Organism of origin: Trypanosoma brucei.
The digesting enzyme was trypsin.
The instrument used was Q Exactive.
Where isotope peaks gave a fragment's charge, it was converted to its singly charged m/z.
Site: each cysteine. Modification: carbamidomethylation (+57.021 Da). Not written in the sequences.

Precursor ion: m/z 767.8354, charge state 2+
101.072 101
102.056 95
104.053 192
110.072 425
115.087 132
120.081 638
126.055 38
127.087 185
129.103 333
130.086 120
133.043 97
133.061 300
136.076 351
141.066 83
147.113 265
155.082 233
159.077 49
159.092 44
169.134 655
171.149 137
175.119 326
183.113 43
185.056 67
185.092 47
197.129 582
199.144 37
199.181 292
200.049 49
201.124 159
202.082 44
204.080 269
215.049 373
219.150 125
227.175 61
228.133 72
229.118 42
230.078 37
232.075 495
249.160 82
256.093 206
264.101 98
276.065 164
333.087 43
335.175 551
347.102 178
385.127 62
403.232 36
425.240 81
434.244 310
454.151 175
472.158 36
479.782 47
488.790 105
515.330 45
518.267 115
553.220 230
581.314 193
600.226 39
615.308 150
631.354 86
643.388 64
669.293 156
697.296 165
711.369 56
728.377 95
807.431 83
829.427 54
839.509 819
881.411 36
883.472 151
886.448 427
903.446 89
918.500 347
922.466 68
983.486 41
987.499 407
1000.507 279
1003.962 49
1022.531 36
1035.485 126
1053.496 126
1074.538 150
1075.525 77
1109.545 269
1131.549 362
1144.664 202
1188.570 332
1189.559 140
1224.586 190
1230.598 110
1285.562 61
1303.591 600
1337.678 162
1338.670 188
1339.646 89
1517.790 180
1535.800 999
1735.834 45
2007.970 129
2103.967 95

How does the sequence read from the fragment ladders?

For the precursor at m/z 767.8354 in charge state 2+, the neutral mass is 1533.656 Da.

y-ion ladder, read starting at the C-terminus, from H2O plus a proton (19.018):
y1 147.113: +128.095 = K
y3 335.175: +188.062 = perhaps G + M, or S + T (order unknown)
y4 434.244: +99.069 = V
y5 581.314: +147.070 = F
y6 728.377: +147.063 = F
y7 829.427: +101.050 = T
y8 886.448: +57.021 = G
y9 987.499: +101.051 = T
y10 1074.538: +87.039 = S
y11 1131.549: +57.011 = G
y12 1188.570: +57.021 = G
y13 1303.591: +115.021 = D
Step from the final y ion to the whole peptide (MH+): 231.07 = perhaps A + C(+57.02) (order unknown)

b series read N-terminus first; origin at a proton (1.007):
b2 232.075: +231.068 = perhaps A + C(+57.02) (order unknown)
b3 347.102: +115.027 = D

Combined: {231.068}DGGSTGTFFV{188.062}K. These steps give only the mass of each gap.

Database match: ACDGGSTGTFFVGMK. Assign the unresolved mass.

231.068 = AC[Carbamidomethyl] (calculated 231.068)
188.062 = GM (calculated 188.062)
Peptide mass: 1533.659 Da (calculated).

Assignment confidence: secure
Explained peaks: 104.05 [imm(M)] | 120.08 [imm(F)] | 129.10 [y1-H2O] | 130.09 [y1-NH3] | 133.04 [imm(C(cam))] | 147.11 [y1] | 202.08 [int. GGS] | 204.08 [a2] | 230.08 [int. DGG] | 232.08 [b2] | 333.09 [int. CDG] | 335.18 [y3] | 347.10 [b3] | 434.24 [y4] | 581.31 [y5] | 728.38 [y6] | 829.43 [y7] | 886.45 [y8] | 987.50 [y9] | 1074.54 [y10] | 1131.55 [y11] | 1188.57 [y12] | 1303.59 [y13]